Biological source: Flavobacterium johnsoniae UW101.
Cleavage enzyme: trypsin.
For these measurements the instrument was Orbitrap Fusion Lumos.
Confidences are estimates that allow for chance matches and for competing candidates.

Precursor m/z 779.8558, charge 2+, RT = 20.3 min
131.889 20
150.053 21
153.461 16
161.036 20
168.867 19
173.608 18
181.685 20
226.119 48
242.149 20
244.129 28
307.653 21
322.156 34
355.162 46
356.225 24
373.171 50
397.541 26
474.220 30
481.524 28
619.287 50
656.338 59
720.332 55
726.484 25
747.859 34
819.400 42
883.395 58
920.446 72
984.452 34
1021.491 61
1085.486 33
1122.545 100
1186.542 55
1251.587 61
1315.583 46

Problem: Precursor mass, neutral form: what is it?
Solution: (m/z − 1.00728) × 2 = 1557.697 Da.

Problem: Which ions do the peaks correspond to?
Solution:
- 322.156: y2 +M(ox)R
- 619.287: y5 +APE
- 720.332: y6 +T
- 883.395: y7 +Y
- 984.452: y8 +T
- 1085.486: y9 +T
- 1186.542: y10 +T
- 1315.583: y11 +E
- 244.129: b2 +DK
- 373.171: b3 +E
- 474.220: b4 +T
- 656.338: y6-CH4SO
- 819.400: y7-CH4SO
- 920.446: y8-CH4SO
- 1021.491: y9-CH4SO
- 1122.545: y10-CH4SO
- 1251.587: y11-CH4SO
- 226.119: b2-H2O
- 355.162: b3-H2O
- 747.859: precursor-CH4SO(2+)

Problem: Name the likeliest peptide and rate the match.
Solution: DKETTTYTAPEM(ox)R
ID confidence: very strong